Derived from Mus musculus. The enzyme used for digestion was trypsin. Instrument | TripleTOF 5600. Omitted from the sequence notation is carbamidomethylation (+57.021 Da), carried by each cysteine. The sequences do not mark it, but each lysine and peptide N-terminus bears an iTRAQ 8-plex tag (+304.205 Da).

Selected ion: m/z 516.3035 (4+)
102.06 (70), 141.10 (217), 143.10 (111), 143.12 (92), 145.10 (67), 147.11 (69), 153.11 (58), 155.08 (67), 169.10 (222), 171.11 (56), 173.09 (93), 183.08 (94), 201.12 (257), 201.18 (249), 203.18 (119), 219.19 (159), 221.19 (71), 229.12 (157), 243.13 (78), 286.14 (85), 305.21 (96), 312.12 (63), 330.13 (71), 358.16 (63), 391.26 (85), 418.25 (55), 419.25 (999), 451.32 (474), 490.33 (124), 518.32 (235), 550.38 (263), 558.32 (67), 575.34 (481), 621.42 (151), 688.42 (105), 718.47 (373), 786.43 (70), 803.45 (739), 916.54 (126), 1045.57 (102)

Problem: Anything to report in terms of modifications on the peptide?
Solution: None.

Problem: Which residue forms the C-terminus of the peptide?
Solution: Lysine, K.

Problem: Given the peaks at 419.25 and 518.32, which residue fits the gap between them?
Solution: The separation is 99.07, consistent with valine (V) at residue mass 99.07.

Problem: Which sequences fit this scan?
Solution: NVGLDIEAEVPAVK
P(correct): 0.99
Not ruled out: none close

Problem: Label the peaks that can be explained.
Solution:
102.06	E immonium
141.10	int PA-CO
143.12	int GL-CO
169.10	int PA
171.11	int GL
201.12	int LD-CO
229.12	int LD
243.13	int IE
286.14	int GLD
305.21	whole tag
312.12	int EAE-H2O
330.13	int EAE
358.16	int DIE
391.26	a1+
419.25	b1+
451.32	y1+
490.33	a2+
518.32	b2+
550.38	y2+
558.32	b3-NH3+
575.34	b3+
621.42	y3+
688.42	b4+
718.47	y4+
786.43	b5-NH3+
803.45	b5+
916.54	b6+
1045.57	b7+

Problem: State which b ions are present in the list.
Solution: b1, b2, b3, b4, b5, b6 and b7.

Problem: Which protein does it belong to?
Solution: T-complex protein 1 subunit theta (Cct8, P42932), residues 477 to 490 (other genes whose proteins hold it: 1).

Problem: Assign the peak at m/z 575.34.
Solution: The peak at m/z 575.34 belongs to b3+, i.e. the first 3 residues (NVG), charge 1+.